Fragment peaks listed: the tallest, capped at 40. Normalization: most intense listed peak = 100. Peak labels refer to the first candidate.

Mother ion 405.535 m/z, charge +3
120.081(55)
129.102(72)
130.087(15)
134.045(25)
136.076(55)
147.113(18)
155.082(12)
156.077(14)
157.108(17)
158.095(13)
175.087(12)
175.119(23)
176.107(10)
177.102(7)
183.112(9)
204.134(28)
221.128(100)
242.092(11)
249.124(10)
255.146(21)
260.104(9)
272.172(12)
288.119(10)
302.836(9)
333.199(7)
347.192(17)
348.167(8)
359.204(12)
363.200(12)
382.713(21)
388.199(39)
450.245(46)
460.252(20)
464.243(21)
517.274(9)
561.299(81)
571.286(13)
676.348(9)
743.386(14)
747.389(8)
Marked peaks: y1 +D at 134.045, y3 +PG at 288.119, b3^2 +RPP at 176.107, b6^2 +GRE at 347.192, b7^2 +A at 382.713, b8^2 +Y at 464.243, b3-H2O at 333.199, b6-NH3 at 676.348, b7-NH3 at 747.389, immonium Y at 136.076
Top candidate: RPPGREAYPGD, high
Modified residues: none
Chemical formula: C52H79N17O17
Calculated monoisotopic mass: 1213.5840 Da
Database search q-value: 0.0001
Measured neutral mass: 1213.583 Da
Specificity: one end was not made by the enzyme

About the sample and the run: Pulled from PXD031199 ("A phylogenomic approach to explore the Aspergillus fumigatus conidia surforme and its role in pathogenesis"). Trypsin shaving of the conidial surface of four Aspergillus species (A. fumigatus, A. fischeri, A. oerlinghausenensis, A. lentulus) in resting and swollen (4 h germinated) conidia. The aim is to find surface proteins unique to A. fumigatus. Three biological replicates per species. Sample details: material: conidial surface peptides (trypsin shaving); medium: potato dextrose agar. Digested with trypsin. Instrument: Q Exactive HF.